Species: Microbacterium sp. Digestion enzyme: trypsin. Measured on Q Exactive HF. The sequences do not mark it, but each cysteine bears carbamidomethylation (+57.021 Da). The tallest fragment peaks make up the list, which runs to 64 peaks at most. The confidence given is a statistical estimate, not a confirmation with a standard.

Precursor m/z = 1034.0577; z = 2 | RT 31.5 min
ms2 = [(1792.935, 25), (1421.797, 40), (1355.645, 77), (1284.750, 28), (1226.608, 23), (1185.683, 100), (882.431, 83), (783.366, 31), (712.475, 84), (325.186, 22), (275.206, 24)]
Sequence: GTTVSAEHVSSVAEPLNLKK (prob. 0.90)
Molecular formula: C89H151N25O31
Monoisotopic mass: 2066.1008 Da
Matched intensity: 100%
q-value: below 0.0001
Precursor neutral mass: 2066.101 Da
Fragment matches: {"275.206": "y2", "712.475": "y6", "1185.683": "y11", "1284.750": "y12", "1421.797": "y13", "783.366": "b8", "882.431": "b9", "1226.608": "b13", "1355.645": "b14", "1792.935": "b18", "325.186": "internal-PLN"}